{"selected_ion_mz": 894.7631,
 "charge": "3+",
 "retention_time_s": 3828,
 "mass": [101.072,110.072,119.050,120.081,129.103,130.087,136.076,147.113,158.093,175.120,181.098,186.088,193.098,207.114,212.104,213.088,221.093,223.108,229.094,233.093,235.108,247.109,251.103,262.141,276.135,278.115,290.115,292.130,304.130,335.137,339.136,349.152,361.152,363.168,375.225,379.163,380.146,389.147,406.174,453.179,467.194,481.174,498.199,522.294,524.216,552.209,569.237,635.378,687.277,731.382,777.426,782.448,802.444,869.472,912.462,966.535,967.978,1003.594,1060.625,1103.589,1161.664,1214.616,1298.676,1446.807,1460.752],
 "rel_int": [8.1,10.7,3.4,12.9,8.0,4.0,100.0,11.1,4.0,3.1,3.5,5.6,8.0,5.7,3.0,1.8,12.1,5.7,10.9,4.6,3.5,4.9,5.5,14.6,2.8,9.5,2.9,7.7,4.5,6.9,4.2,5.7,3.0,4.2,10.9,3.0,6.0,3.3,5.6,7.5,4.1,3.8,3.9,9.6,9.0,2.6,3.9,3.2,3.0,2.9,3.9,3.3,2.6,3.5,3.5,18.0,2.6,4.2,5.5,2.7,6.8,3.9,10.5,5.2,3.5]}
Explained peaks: Q immonium at 101.072; H immonium at 110.072; F immonium at 120.081; y1-H2O at 129.103; y1-NH3 at 130.087; Y immonium at 136.076; y1 at 147.113; int. NA-CO at 158.093; int. NA at 186.088; a2 at 193.098; int. AY-CO at 207.114; b2 at 221.093; int. AY at 235.108; y2 at 262.141; int. FQ at 276.135; int. YN at 278.115; int. YQ at 292.130; int. GYN at 335.137; int. YNA at 349.152; int. YQS-H2O at 361.152; int. AYQ at 363.168; y3 at 375.225; int. YQS at 379.163; int. GYNA at 406.174; b4-NH3 at 481.174; b4 at 498.199; y4 at 522.294; b5-NH3 at 552.209; b5 at 569.237; y5 at 635.378; y6 at 782.448; y7 at 869.472; y8 at 966.535; y9 at 1103.589; y10-NH3 at 1214.616; y12 at 1460.752
Call: YGYNAYQSFQTQQHPSFLFLDK
Posterior probability: 99%
Molecular formula: C126H172N30O36
Theoretical neutral mass: 2681.2551 Da
Explained intensity: 70%
Backbone bonds with an ion: 13 of 21
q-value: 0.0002
Protein's organism: Equus caballus
Precursor neutral mass: 2681.267 Da
Order taken from the database: Y1-G2, Y3-N4, Y6-Q10, T11-Q13

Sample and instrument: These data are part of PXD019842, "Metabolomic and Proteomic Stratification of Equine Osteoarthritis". This sample is of Equus caballus origin. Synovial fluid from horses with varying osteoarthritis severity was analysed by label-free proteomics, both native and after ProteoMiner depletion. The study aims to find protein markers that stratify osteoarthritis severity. Sample conditions: material: synovial fluid; extract: ProteoMiner depleted. Digestion enzyme: trypsin. The experiment used Q Exactive as its mass spectrometer.